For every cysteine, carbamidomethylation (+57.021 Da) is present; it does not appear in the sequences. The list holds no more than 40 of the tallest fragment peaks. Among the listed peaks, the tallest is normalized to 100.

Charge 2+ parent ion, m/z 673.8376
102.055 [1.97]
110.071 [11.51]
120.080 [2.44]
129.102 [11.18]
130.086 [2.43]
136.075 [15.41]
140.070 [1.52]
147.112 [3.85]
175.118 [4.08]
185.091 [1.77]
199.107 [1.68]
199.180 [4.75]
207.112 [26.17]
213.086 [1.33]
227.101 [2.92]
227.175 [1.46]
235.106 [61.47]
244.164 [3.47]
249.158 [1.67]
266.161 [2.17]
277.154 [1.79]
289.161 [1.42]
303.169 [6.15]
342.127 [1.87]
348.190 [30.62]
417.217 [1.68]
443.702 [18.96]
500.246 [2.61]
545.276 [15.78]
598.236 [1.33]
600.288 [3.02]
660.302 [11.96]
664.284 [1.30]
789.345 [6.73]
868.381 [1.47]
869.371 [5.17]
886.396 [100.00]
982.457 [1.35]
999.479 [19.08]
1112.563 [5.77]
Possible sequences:
1. AYILPEDQQNR, 99%
Precursor mass error: -1.5 ppm; Share of listed intensity explained: 87%; Backbone bonds with an ion: 9 of 10; Precursor neutral mass: 1345.661 Da
Interpreted peaks:
m/z 102.06: imm E
m/z 136.08: imm Y
m/z 175.12: y1
m/z 199.11: int(PE-CO)
m/z 199.18: int(IL-CO)
m/z 207.11: a2
m/z 227.10: int(PE)
m/z 227.18: int(IL)
m/z 235.11: b2
m/z 249.16: int(YI-CO)
m/z 277.15: int(YI)
m/z 289.16: y2
m/z 342.13: int(PED)
m/z 348.19: b3
m/z 417.22: y3
m/z 443.70: y7²⁺
m/z 500.25: y8²⁺
m/z 545.28: y4
m/z 660.30: y5
m/z 789.35: y6
m/z 868.38: y7-H2O
m/z 869.37: y7-NH3
m/z 886.40: y7
m/z 982.46: y8-NH3
m/z 999.48: y8
m/z 1112.56: y9

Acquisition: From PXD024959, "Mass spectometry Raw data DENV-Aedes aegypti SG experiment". The study covers Aedes aegypti and Dengue virus. Cleaved with trypsin.